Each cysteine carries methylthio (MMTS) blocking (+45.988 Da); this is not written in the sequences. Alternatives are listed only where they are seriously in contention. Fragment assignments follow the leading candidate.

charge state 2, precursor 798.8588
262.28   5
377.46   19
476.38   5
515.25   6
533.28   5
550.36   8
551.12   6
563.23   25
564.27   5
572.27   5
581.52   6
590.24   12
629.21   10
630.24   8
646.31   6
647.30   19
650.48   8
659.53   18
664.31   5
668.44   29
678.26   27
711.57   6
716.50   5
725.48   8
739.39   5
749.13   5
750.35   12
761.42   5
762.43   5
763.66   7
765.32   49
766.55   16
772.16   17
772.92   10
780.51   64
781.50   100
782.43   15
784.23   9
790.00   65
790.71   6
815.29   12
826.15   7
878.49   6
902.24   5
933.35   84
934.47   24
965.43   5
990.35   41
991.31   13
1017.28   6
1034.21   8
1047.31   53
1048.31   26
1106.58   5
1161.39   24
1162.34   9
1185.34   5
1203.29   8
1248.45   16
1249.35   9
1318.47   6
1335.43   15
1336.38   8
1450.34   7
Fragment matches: 563.23 y5+, 678.26 y6+, 765.32 y7+, 933.35 y9+, 990.35 y10+, 1047.31 y11+, 1161.39 y12+, 1248.45 y13+, 1335.43 y14+, 668.44 y14++, 664.31 b7+, 1034.21 b11+, 515.25 y11-H2O++, 572.27 y12-H2O++, 1318.47 y14-NH3+, 590.24 b6-NH3+, 646.31 b7-H2O+, 815.29 b9-NH3+, 902.24 b10-NH3+, 1017.28 b11-NH3+, 1203.29 b13-NH3+, 790.00 parent-H2O++, 564.27 y5+ isotope, 934.47 y9+ isotope, 991.31 y10+ isotope, 1048.31 y11+ isotope, 1162.34 y12+ isotope, 1249.35 y13+ isotope, 1336.38 y14+ isotope
Top candidate: FNSSNGGPASDSVTEK
Estimated probability: 99%
Other possibilities: none
Mods: none | Calculated mass: 1595.7063 Da | Explained intensity: 58% | Bond coverage: 9 of 15 | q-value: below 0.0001 | Protein match: phosphoglucomutase (alpha-D-glucose-1,6-bisphosphate-dependent) (BEMITA_LOCUS8689, A0A7S5HG09) | Taxon: Bemisia tabaci | Order taken from the database: F1-N2, P8-A9, S12-K16

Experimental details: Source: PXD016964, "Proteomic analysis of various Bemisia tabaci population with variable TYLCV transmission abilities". Biological source: Bemisia tabaci. Sample details: material: whole adult insects; medium: cotton seedlings. Digestion protease: trypsin. The spectra were recorded on LTQ Orbitrap Velos. MS2 resolution: low (0.5 m/z tolerance).